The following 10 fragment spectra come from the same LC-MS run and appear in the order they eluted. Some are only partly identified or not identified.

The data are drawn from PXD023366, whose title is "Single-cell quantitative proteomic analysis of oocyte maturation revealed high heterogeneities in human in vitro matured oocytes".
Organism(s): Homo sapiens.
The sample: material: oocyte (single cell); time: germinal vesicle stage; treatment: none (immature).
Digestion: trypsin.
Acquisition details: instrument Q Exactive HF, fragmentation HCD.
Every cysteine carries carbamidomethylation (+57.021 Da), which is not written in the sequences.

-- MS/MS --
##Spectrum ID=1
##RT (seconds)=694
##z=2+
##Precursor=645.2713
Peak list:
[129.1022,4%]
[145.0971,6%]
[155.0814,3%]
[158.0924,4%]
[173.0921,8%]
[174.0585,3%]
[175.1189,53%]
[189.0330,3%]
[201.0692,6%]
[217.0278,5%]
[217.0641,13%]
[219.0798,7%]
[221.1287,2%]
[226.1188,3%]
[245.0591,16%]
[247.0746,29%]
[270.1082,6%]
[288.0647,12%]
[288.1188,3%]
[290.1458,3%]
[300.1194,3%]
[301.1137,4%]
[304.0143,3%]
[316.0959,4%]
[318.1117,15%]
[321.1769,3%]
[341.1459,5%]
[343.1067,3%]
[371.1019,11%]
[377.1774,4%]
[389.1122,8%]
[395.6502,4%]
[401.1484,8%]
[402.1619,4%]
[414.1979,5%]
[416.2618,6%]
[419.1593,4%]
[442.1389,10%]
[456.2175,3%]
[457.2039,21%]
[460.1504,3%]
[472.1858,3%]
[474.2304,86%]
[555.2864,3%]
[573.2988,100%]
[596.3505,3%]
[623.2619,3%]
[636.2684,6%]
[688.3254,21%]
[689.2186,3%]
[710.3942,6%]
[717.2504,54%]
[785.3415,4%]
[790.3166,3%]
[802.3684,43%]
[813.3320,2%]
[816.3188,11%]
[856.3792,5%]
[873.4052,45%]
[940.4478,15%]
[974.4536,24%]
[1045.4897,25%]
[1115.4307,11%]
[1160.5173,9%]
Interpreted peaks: 175.1189 is y1 +R, 290.1458 is y2 +D, 377.1774 is y3 +S, 474.2304 is y4 +P, 573.2988 is y5 +V, 688.3254 is y6 +D, 802.3684 is y7 +N, 873.4052 is y8 +A, 974.4536 is y9 +T, 1045.4897 is y10 +A, 245.0591 is b2 +M(+15.99)D(-18.01), 316.0959 is b3 +A, 717.2504 is b7, 816.3188 is b8 +V, 1115.4307 is b11 +PSD, 158.0924 is y1-NH3, 456.2175 is y4-H2O, 457.2039 is y4-NH3, 555.2864 is y5-H2O, 785.3415 is y7-NH3, 856.3792 is y8-NH3, 217.0641 is a2, 636.2684 is parent-H2O(2+), 145.0971 is internal AT-CO, 155.0814 is internal AT-H2O, 173.0921 is internal AT, 270.1082 is internal D(-18.01)AT, 300.1194 is internal PSD, 301.1137 is internal AND, 341.1459 is internal D(-18.01)ATA, 402.1619 is internal TAND
Leading candidate: M(+15.99)D(-18.01)ATANDVPSDR - 90%
Modifications: oxidation on M1 and dehydration on D2
Molecular formula: C50H80N16O22S
Precursor error: -5.7 ppm
Bonds covered: 10 of 11
Neutral mass: 1288.528 Da
Order taken from the database: M1-D2

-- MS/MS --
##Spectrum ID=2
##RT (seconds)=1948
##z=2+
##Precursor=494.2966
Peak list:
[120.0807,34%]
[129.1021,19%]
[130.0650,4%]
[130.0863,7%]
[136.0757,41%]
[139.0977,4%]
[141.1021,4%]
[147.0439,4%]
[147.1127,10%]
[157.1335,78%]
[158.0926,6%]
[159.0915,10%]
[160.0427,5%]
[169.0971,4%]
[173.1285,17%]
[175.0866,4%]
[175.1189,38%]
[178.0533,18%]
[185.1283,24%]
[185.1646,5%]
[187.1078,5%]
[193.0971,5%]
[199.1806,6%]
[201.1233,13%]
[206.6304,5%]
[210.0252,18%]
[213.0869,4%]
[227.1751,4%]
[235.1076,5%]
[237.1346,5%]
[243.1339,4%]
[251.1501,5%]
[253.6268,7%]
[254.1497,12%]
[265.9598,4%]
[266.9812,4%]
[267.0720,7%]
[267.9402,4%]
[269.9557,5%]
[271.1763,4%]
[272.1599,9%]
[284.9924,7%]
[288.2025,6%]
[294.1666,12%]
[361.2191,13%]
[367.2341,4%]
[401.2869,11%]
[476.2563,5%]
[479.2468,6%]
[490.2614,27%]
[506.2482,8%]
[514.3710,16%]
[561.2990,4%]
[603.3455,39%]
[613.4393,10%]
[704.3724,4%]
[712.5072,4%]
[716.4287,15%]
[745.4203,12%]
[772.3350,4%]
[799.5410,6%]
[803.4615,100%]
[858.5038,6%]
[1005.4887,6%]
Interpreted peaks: 175.1189 is y1 +R, 361.2191 is y3 +SV, 490.2614 is y4 +E, 603.3455 is y5 +I, 716.4287 is y6 +L, 803.4615 is y7 +S, 185.1283 is b2 +AI, 272.1599 is b3 +S, 158.0926 is y1-NH3, 254.1497 is b3-H2O, 367.2341 is b4-H2O, 157.1335 is a2, 169.0971 is internal SV-H2O, 173.1285 is internal IS-CO, 187.1078 is internal SV, 199.1806 is internal LI-CO, 201.1233 is internal IS, 227.1751 is internal LI, 243.1339 is internal IE
Leading candidate: AISLIESVR - 99%
Modifications: none
Molecular formula: C43H78N12O14
Precursor error: +2.6 ppm
Bonds covered: 6 of 8
Neutral mass: 986.579 Da
Peptide ends: one end was not made by the enzyme
Order taken from the database: A1-I2, S7-V8

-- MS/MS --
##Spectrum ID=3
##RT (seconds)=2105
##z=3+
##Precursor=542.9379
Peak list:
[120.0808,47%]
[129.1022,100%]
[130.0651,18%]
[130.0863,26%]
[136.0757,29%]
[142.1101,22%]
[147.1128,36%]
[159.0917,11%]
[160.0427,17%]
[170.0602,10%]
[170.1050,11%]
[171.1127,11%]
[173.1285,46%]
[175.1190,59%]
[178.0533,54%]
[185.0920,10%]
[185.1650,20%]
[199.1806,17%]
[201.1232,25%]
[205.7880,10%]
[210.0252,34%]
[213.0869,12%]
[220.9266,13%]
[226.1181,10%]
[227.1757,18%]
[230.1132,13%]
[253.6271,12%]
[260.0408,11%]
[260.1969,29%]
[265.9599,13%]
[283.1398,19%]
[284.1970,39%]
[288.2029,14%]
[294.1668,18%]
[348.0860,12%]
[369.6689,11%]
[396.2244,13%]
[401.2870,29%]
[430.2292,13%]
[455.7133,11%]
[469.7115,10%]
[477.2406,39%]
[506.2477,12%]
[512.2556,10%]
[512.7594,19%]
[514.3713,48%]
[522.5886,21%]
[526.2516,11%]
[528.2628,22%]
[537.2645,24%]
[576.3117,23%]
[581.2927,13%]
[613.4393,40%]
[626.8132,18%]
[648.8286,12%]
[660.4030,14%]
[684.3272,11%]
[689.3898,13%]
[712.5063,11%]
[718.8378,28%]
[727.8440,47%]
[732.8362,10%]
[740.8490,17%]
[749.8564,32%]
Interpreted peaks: 175.1190 is y1 +R, 477.2406 is y5, 576.3117 is y6 +V, 689.3898 is y7 +L, 648.8286 is y12(2+), 749.8564 is y14(2+) +SD, 469.7115 is b8(2+), 526.2516 is b9(2+) +L, 740.8490 is y14-H2O(2+), 537.2645 is parent-NH3(3+)
Leading candidate: KSDIDEIVLVGGSTR with a calcium ion in place of two protons (+37.947 Da) (unlocalised) - 40% or something unlisted - 60%
Neutral mass: 1625.792 Da

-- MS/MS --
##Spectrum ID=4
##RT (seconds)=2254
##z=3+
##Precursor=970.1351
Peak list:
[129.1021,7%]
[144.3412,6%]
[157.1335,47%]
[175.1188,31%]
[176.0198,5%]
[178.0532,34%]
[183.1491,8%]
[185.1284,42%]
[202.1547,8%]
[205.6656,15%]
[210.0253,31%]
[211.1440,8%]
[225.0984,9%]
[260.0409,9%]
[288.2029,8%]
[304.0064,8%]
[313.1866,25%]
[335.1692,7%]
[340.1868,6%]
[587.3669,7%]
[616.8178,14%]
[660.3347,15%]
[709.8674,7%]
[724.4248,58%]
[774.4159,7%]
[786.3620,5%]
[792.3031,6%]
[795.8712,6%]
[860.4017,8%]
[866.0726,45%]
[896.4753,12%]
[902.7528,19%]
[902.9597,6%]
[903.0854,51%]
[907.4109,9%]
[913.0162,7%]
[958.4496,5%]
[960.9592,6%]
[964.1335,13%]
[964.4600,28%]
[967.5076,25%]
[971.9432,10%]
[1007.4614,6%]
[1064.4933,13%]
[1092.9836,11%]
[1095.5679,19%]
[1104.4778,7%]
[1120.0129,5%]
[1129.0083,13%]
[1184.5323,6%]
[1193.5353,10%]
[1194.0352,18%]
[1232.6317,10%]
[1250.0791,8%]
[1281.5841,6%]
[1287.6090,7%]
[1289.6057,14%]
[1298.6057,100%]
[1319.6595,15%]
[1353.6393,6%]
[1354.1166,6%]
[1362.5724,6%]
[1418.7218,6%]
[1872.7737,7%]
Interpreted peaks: 175.1188 is y1 +R, 288.2029 is y2 +I, 587.3669 is y4 +WL, 724.4248 is y5 +H, 896.4753 is y7 +GD, 967.5076 is y8 +A, 1095.5679 is y9 +Q, 1232.6317 is y10 +H, 616.8178 is y10(2+), 1319.6595 is y11 +S, 660.3347 is y11(2+), 1418.7218 is y12 +V, 709.8674 is y12(2+), 902.9597 is y15(2+) +EEK, 1064.4933 is y18(2+) +GE(+21.98)D, 1129.0083 is y19(2+) +E, 1193.5353 is y20(2+) +E, 1250.0791 is y21(2+) +L, 1298.6057 is y22(2+) +P, 866.0726 is y22(3+), 185.1284 is b2 +AL, 313.1866 is b3 +Q, 1104.4778 is b10, 1362.5724 is b12 +EE, 907.4109 is b16(2+), 1092.9836 is b20(2+), 1120.0129 is y19-H2O(2+), 1184.5323 is y20-H2O(2+), 1289.6057 is y22-H2O(2+), 1353.6393 is y23-H2O(2+), 1354.1166 is y23-NH3(2+), 786.3620 is b14-H2O(2+), 157.1335 is a2, 964.1335 is parent-H2O(3+), 964.4600 is parent-NH3(3+), 183.1491 is internal PL-CO, 211.1440 is internal PL, 225.0984 is internal SH, 340.1868 is internal PLE, 1194.0352 is y20(2+) isotope
Leading candidate: ALQPLEEGEDEEKVSHQAGDHWLIR + a sodium ion in place of a proton (+21.982 Da) (site open) - 90%
Neutral mass: 2907.383 Da

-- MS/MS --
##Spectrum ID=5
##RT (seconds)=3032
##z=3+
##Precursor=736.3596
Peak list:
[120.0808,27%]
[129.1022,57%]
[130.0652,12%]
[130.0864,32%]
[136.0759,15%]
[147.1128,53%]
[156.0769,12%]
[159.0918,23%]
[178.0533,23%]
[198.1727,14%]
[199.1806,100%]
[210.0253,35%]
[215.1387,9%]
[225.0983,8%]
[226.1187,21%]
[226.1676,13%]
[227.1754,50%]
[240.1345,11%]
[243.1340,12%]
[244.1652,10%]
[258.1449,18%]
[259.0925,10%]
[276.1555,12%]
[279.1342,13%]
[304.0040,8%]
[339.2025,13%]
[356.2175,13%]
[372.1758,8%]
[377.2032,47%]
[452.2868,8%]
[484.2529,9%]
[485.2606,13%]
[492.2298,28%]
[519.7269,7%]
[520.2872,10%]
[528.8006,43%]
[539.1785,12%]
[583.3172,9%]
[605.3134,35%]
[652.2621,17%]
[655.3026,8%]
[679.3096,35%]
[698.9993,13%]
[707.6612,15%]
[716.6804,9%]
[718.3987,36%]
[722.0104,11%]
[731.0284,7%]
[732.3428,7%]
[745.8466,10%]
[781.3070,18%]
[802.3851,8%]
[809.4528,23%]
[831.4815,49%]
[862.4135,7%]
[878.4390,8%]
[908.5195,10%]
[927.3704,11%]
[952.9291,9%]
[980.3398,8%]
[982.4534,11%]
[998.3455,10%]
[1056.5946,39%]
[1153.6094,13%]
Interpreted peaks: 147.1128 is y1 +K, 276.1555 is y2 +E, 377.2032 is y3 +T, 492.2298 is y4 +D, 605.3134 is y5 +I, 718.3987 is y6 +I, 831.4815 is y7 +L, 1056.5946 is y9 +PQ, 528.8006 is y9(2+), 227.1754 is b2 +LL, 356.2175 is b3 +E, 485.2606 is b4 +E, 129.1022 is y1-H2O, 130.0864 is y1-NH3, 258.1449 is y2-H2O, 520.2872 is y9-NH3(2+), 1153.6094 is y10-NH3, 199.1806 is a2, 215.1387 is internal LE-CO, 226.1187 is internal PQ, 243.1340 is internal LE, 259.0925 is internal EE, 339.2025 is internal PQL, 372.1758 is internal LEE, 452.2868 is internal PQLI
Leading candidate: LLEEIEEKNPQLIIDTEK, carrying an iron(III) ion in place of three protons (+52.911 Da) at an undetermined site - 90%
Neutral mass: 2206.057 Da

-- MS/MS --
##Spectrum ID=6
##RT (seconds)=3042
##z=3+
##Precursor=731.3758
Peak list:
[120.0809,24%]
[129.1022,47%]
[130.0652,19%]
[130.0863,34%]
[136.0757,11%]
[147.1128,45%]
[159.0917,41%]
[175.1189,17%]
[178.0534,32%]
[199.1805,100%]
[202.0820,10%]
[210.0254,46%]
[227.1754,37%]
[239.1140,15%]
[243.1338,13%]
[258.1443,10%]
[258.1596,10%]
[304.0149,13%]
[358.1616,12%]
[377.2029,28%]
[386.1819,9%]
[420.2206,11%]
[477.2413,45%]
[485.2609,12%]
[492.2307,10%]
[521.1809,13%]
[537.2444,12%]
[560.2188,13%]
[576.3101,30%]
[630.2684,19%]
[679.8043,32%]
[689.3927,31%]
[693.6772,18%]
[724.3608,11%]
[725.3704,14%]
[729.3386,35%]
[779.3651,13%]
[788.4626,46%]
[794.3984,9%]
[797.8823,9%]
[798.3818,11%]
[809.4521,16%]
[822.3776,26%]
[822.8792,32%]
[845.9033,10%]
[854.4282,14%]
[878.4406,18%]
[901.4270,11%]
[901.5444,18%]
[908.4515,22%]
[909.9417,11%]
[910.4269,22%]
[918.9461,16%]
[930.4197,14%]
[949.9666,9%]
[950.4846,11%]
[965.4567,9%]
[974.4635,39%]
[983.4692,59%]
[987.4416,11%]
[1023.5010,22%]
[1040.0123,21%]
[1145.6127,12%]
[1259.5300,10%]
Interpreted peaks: 147.1128 is y1 +K, 377.2029 is y3 +TE, 492.2307 is y4 +D, 797.8823 is y13(2+), 854.4282 is y14(2+) +I, 918.9461 is y15(2+) +E, 983.4692 is y16(2+) +E, 1040.0123 is y17(2+) +L, 693.6772 is y17(3+), 227.1754 is b2 +LL, 485.2609 is b4 +EE, 794.3984 is b13(2+), 908.4515 is b15(2+) +ID, 1023.5010 is b17(2+) +TE, 129.1022 is y1-H2O, 130.0863 is y1-NH3, 258.1443 is y2-H2O, 724.3608 is y12-H2O(2+), 845.9033 is y14-NH3(2+), 909.9417 is y15-H2O(2+), 910.4269 is y15-NH3(2+), 974.4635 is y16-H2O(2+), 729.3386 is b12-NH3(2+), 949.9666 is b16-H2O(2+), 950.4846 is b16-NH3(2+), 199.1805 is a2, 725.3704 is parent-H2O(3+), 243.1338 is internal LE, 798.3818 is y13(2+) isotope
Leading candidate: LLEEIEEKNPQLIIDTEK plus a potassium ion in place of a proton (+37.956 Da), site not determined - 90%
Neutral mass: 2191.106 Da

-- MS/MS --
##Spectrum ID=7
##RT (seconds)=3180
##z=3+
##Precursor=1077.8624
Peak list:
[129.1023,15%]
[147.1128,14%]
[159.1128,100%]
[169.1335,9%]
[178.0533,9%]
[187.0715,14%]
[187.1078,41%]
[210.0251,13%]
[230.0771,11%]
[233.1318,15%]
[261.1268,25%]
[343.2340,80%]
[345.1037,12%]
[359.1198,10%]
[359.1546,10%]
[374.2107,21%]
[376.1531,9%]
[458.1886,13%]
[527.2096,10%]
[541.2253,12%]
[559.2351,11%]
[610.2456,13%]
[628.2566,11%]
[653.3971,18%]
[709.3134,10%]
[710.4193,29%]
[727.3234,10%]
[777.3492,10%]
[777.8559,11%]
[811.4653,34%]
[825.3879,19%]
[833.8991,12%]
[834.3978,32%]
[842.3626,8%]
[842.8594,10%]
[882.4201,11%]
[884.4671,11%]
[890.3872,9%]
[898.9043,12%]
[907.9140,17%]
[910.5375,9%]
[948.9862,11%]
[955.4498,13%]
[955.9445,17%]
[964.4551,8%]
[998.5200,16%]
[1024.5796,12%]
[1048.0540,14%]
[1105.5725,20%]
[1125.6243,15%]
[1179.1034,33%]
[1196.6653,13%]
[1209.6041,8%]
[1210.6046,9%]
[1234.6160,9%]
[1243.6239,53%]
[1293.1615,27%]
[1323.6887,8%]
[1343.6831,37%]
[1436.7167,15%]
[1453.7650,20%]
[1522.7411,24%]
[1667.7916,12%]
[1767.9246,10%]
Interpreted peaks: 147.1128 is y1 +K, 343.2340 is y3 +PV, 653.3971 is y7, 710.4193 is y8 +G, 811.4653 is y9 +T, 910.5375 is y10 +V, 1024.5796 is y11 +N, 1125.6243 is y12 +T, 1196.6653 is y13 +A, 1453.7650 is y16 +GAE, 1767.9246 is y19 +GEK, 884.4671 is y19(2+), 948.9862 is y20(2+) +E, 998.5200 is y21(2+) +V, 1048.0540 is y22(2+) +V, 1105.5725 is y23(2+) +D, 1179.1034 is y24(2+) +F, 1243.6239 is y25(2+) +E, 1293.1615 is y26(2+) +V, 1343.6831 is y27(2+) +T, 1436.7167 is y29(2+) +GE, 1522.7411 is y31(2+) +GD, 187.1078 is b2 +SV, 359.1546 is b4 +GD, 129.1023 is y1-H2O, 1234.6160 is y25-H2O(2+), 527.2096 is b6-H2O, 628.2566 is b7-H2O, 727.3234 is b8-H2O, 159.1128 is a2, 187.0715 is internal GE, 230.0771 is internal GDG, 359.1198 is internal GDGE
Leading candidate: SVGDGETVEFDVVEGEKGAEATNVTGPGGVPVK isolated at M+1 - 99%
Modifications: none
Molecular formula: C138H220N36O53
Bonds covered: 21 of 32
Neutral mass: 3230.565 Da (M+1 peak)
Order taken from the database: S1-V2, G3-D4, G5-E6, G15-K17, G18-E20, P27-V30, P31-V32

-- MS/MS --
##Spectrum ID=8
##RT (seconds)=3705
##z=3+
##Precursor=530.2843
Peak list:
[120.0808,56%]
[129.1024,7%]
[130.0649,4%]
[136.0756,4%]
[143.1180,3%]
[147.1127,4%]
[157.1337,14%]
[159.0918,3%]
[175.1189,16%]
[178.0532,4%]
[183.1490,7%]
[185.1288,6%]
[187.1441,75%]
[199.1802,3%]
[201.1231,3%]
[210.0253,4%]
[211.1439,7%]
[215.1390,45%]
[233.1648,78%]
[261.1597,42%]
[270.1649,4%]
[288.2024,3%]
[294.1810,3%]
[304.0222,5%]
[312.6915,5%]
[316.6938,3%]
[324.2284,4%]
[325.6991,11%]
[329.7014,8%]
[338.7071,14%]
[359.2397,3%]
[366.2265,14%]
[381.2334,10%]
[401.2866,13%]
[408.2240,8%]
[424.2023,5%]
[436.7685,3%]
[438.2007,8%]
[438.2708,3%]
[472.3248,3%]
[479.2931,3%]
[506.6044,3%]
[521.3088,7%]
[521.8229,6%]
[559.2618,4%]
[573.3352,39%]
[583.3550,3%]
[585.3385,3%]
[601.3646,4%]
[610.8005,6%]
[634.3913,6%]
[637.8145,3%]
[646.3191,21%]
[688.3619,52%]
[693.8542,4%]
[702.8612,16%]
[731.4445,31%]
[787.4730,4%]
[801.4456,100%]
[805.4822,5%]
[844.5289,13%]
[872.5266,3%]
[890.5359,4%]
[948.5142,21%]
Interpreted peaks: 175.1189 is y1 +R, 288.2024 is y2 +L, 359.2397 is y3 +A, 472.3248 is y4 +L, 601.3646 is y5 +E, 610.8005 is y12(2+), 646.3191 is y13(2+) +A, 702.8612 is y14(2+) +I, 506.6044 is y15(3+) +L, 185.1288 is b2 +AL, 583.3550 is y5-H2O, 693.8542 is y14-H2O(2+), 157.1337 is a2
Leading candidate: ALIAGGGAPEIELALR, carrying a calcium ion in place of two protons (+37.947 Da) at an undetermined site - 40% or something unlisted - 60%
Neutral mass: 1587.831 Da

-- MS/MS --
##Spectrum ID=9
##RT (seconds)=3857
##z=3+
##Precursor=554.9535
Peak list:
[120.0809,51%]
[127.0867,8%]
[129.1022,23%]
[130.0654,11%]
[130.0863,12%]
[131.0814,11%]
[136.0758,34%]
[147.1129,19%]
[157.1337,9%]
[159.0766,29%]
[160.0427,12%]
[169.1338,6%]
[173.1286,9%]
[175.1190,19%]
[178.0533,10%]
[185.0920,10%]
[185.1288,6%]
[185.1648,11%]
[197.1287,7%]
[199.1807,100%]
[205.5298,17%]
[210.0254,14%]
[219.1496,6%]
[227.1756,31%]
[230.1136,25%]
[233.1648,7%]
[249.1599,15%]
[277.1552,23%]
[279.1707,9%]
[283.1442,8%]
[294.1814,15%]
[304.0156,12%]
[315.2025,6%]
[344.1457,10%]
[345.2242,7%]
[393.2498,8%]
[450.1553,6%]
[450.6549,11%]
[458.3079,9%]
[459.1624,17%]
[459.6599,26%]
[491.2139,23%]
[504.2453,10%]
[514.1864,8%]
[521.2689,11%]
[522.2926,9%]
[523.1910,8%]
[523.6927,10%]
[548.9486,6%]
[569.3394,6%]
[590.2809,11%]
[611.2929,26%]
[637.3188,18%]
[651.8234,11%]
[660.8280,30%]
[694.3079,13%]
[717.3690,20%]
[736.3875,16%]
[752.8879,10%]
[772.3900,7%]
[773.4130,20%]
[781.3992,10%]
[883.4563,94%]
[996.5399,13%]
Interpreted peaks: 175.1190 is y1 +R, 345.2242 is y3 +LG, 458.3079 is y4 +L, 294.1814 is y5(2+) +E, 773.4130 is y7 +GE, 611.2929 is y11(2+), 660.8280 is y12(2+) +V, 717.3690 is y13(2+) +I, 752.8879 is y14(2+) +A, 781.3992 is y15(2+) +G, 521.2689 is y15(3+), 159.0766 is b2 +TG, 230.1136 is b3 +A, 694.3079 is b7, 569.3394 is y5-H2O, 651.8234 is y12-H2O(2+), 772.3900 is y15-H2O(2+), 131.0814 is a2, 548.9486 is parent-H2O(3+)
Leading candidate: TGAIVDVPVGEELLGR + a potassium ion in place of a proton (+37.956 Da) (site open) - 90%
Neutral mass: 1661.839 Da

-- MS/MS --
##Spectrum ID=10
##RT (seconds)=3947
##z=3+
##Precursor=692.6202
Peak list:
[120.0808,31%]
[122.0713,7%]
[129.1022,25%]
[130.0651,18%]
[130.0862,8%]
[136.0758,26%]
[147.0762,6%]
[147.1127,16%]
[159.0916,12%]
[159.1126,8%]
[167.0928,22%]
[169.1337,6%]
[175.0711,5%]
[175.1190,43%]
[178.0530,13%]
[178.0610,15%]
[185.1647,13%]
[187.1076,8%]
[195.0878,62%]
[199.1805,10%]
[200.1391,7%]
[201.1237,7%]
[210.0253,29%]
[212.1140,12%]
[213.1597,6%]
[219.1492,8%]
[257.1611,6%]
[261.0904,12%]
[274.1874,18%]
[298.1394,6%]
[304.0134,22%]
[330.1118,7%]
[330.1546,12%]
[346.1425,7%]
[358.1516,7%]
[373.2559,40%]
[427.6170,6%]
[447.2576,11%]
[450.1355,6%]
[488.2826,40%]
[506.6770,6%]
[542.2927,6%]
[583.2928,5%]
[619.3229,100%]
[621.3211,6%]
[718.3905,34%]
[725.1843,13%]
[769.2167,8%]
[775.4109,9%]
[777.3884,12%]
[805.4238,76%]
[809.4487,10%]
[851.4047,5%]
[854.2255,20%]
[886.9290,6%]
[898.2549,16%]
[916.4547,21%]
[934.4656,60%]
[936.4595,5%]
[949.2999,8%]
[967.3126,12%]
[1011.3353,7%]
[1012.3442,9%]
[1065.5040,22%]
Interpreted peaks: 175.1190 is y1 +R, 274.1874 is y2 +V, 373.2559 is y3 +V, 488.2826 is y4 +D, 619.3229 is y5 +M, 718.3905 is y6 +V, 805.4238 is y7 +S, 934.4656 is y8 +E, 1065.5040 is y9 +M, 195.0878 is b2 +GH, 358.1516 is b3 +Y, 769.2167 is b7, 898.2549 is b8 +E, 1011.3353 is b9 +L, 257.1611 is y2-NH3, 916.4547 is y8-H2O, 167.0928 is a2, 330.1546 is a3, 159.1126 is internal SV-CO, 187.1076 is internal SV, 261.0904 is internal ME, 346.1425 is internal VMD, 136.0758 is immonium Y, 1012.3442 is b9 isotope
Leading candidate: GHYTEGAELMESVMDVVR and an iron(III) ion in place of three protons (+52.911 Da), position not fixed by the fragments - 90%
Neutral mass: 2074.839 Da